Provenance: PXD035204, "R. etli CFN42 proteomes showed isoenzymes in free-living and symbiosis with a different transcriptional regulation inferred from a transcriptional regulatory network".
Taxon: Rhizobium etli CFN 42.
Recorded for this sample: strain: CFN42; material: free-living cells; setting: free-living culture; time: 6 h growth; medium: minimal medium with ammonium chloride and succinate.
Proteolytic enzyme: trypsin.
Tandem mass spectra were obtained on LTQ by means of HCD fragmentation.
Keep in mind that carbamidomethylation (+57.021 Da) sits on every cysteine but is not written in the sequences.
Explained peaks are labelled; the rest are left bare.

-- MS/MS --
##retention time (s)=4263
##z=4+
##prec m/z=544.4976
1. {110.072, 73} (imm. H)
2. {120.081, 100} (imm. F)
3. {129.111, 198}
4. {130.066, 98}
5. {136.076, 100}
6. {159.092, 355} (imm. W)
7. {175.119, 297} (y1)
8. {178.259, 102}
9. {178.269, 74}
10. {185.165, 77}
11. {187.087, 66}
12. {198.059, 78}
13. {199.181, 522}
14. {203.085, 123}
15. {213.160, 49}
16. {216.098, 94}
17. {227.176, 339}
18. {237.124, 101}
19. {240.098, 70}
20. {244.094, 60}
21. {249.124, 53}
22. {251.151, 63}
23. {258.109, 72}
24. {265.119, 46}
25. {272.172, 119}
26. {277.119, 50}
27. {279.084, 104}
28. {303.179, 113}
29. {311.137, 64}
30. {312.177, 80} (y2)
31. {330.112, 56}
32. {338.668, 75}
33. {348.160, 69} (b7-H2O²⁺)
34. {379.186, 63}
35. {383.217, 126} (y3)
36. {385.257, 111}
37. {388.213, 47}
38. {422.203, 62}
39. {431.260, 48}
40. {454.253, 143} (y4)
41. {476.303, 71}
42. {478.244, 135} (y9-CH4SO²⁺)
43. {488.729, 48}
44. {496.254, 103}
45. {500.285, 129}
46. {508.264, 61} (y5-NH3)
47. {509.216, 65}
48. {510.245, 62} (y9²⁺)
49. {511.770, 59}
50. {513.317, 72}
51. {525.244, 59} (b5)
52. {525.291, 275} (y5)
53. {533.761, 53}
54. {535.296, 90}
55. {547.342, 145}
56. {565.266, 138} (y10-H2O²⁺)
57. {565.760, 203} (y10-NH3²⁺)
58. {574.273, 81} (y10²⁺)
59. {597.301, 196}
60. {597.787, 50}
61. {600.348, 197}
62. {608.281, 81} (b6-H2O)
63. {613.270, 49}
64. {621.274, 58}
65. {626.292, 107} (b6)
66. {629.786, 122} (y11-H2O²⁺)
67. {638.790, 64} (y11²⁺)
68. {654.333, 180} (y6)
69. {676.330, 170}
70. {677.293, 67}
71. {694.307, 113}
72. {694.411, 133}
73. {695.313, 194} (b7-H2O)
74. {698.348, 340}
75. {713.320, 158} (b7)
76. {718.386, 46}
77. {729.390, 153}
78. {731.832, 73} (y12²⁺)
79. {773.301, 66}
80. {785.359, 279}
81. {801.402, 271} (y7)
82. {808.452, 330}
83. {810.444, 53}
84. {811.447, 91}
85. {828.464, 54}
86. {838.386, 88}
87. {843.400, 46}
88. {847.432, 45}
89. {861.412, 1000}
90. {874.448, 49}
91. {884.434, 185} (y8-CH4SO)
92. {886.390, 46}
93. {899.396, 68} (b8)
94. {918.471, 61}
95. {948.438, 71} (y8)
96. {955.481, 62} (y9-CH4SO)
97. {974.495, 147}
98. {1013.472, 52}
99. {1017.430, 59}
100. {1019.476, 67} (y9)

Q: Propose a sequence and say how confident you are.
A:
#1 ATHTNTSWEQAM[Oxidation]FEAAAHR [confident, 99%]
Probably mixed in: ILYTTGYTR, charge 2, m/z 544.29; its peaks: b2 227.176, y4 496.254, y5 597.301, y6 698.348, y7 861.412, y8 974.495